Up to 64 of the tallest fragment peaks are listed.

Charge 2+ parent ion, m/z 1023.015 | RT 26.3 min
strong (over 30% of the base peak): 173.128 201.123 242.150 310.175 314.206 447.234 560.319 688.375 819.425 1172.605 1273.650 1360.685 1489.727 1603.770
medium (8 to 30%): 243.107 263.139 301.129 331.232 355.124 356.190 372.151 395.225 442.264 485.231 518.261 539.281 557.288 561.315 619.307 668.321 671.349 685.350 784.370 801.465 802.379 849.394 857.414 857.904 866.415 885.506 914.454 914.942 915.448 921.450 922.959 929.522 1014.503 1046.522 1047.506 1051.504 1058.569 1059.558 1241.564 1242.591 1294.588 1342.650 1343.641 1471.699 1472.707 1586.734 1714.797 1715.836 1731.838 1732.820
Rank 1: SLLQNESTNEQLQIHYK [secure]
Mods: none
Formula: C88H141N25O31
Theoretical neutral mass: 2044.0225 Da
Intensity explained: 76%
Backbone bonds with an ion: 14 of 16
From protein: COP9 signalosome complex subunit 4 (COPS4, Q9BT78)
Protein positions: 172-188
Order taken from the database: S1-L2, Y16-K17
Ion assignments: 173.128 is a2, 201.123 is b2, 242.150 is internal LQ, 243.107 is internal QN, 301.129 is internal HY, 310.175 is y2, 314.206 is b3, 356.190 is internal LQN, 372.151 is internal QNE, 442.264 is b4, 447.234 is y3, 485.231 is internal LQNE, 539.281 is b5-NH3, 560.319 is y4, 668.321 is b6-NH3, 671.349 is y5-NH3, 685.350 is b6, 688.375 is y5, 801.465 is y6, 802.379 is y13++, 857.414 is y14-H2O++, 857.904 is y14-NH3++, 866.415 is y14++, 914.454 is y15-NH3++, 922.959 is y15++, 929.522 is y7, 1014.503 is precursor-NH3++, 1058.569 is y8, 1172.605 is y9, 1273.650 is y10, 1360.685 is y11, 1471.699 is y12-H2O, 1472.707 is y12-NH3, 1489.727 is y12, 1586.734 is y13-NH3, 1603.770 is y13, 1714.797 is y14-NH3, 1731.838 is y14

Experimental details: Sample: Homo sapiens. Sample conditions: run type: fraction series; strain: Hep3B; material: cells; health: hepatocellular carcinoma; method: Q Exactive, data-dependent LC-MS/MS; fraction: fraction 3. How were the ions fragmented? By HCD.